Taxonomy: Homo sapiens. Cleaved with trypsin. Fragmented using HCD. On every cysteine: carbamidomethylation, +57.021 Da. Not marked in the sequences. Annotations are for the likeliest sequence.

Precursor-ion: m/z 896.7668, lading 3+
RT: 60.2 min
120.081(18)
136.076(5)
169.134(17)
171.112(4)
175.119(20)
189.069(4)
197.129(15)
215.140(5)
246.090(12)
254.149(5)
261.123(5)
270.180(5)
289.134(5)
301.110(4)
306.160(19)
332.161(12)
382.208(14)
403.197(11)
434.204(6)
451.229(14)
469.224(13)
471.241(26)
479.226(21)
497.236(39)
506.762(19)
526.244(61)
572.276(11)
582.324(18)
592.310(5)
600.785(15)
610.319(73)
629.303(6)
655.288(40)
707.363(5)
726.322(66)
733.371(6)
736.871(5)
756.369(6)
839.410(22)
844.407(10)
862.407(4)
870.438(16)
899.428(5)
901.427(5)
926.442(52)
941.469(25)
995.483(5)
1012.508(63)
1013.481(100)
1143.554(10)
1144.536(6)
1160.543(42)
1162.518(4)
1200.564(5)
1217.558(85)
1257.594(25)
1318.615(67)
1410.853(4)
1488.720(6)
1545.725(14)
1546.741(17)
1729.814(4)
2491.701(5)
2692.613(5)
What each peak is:
120.081 → immonium F
136.076 → immonium Y
169.134 → a2+
171.112 → GL internal
175.119 → y1+
189.069 → MG internal
197.129 → b2+
215.140 → LT internal
246.090 → MGG internal
254.149 → b3+
261.123 → PY internal
289.134 → y2-NH3+
306.160 → y2+
332.161 → PYA internal
382.208 → b4+
403.197 → PYAA internal
469.224 → y3+
479.226 → b5-H2O+
497.236 → b5+
526.244 → y4+
582.324 → a6+
592.310 → b6-H2O+
610.319 → b6+
655.288 → y5+
707.363 → b7+
726.322 → y6+
839.410 → y7+
870.438 → b8+
901.427 → y18-NH3++
926.442 → y8+
941.469 → b9+
995.483 → b10-NH3+
1012.508 → b10+
1013.481 → y9+
1143.554 → b11+
1160.543 → y10+
1200.564 → b12+
1217.558 → y11+
1257.594 → b13+
1318.615 → y12+
1488.720 → y14+
1545.725 → y15+
1546.741 → y15+ iso1
1729.814 → y17-H2O+
Best hit: PVGQDIPYAAMGGLTGFSSLAEGYMR (prob. 99%)
Molecular formula: C119H182N30O37S2
Error: +2.3 ppm
Share of listed intensity explained: 87%
Backbone bonds with an ion: 24 of 25